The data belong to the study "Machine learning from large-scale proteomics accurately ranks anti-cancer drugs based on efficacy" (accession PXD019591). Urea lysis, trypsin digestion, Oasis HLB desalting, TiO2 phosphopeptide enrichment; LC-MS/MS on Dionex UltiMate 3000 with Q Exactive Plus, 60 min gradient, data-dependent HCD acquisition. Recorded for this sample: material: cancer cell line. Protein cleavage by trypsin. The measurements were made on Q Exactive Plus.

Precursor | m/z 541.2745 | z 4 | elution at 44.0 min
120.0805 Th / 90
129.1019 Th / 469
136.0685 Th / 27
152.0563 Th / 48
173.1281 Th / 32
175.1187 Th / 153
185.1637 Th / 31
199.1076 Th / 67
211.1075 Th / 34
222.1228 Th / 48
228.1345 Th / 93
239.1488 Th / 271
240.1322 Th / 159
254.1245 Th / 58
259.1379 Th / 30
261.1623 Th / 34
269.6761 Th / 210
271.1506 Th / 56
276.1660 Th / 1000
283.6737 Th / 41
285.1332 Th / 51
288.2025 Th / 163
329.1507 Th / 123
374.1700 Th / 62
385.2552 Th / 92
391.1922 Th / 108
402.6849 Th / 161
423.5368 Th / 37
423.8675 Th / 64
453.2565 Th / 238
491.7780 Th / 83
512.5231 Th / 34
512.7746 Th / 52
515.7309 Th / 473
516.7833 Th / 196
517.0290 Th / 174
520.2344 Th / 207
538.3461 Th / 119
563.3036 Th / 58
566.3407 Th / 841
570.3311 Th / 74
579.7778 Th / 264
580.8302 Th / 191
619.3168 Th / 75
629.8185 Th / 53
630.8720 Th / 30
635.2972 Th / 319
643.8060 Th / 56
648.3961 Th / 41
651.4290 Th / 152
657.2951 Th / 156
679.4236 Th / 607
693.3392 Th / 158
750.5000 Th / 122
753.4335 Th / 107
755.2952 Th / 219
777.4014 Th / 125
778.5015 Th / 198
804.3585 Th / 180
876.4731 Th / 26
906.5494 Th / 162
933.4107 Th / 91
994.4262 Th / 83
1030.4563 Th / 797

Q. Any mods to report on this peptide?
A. Yes, it is modified: phosphorylation on S4.

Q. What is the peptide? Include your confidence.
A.
* NRLS[+79.9663]LLVQKPEFHEDTR, 99%

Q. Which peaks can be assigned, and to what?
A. y2+ at 276.1660 | b5-H3PO4+ at 566.3407 | y8+ at 1030.4563 | b6-H3PO4+ at 679.4236 | y8++ at 515.7309 | y10-NH3++ at 635.2972 | y9++ at 579.7778 | b4-H3PO4+ at 453.2565 | internal PEFHED at 755.2952 | y4+ at 520.2344 | precursor-H3PO4++++ at 516.7833 | y6+ at 804.3585 | b8-H3PO4+ at 906.5494 | y6++ at 402.6849 | y11++ at 693.3392 | y5+ at 657.2951 | y1+ at 175.1187 | b6+ at 777.4014 | y5++ at 329.1507 | y3+ at 391.1922 | internal VQ at 228.1345 | y7+ at 933.4107 | F immonium at 120.0805 | y3-NH3+ at 374.1700 | b2-NH3+ at 254.1245 | b2+ at 271.1506 | y10++ at 643.8060 | internal FH at 285.1332 | b5-H3PO4++ at 283.6737 | y2-NH3+ at 259.1379 | b11-H3PO4++ at 630.8720 | b7+ at 876.4731

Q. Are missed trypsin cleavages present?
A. The sequence shows 1: after R2.

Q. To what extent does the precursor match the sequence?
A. Against the calculated m/z of 541.2743, the error is +0.4 ppm.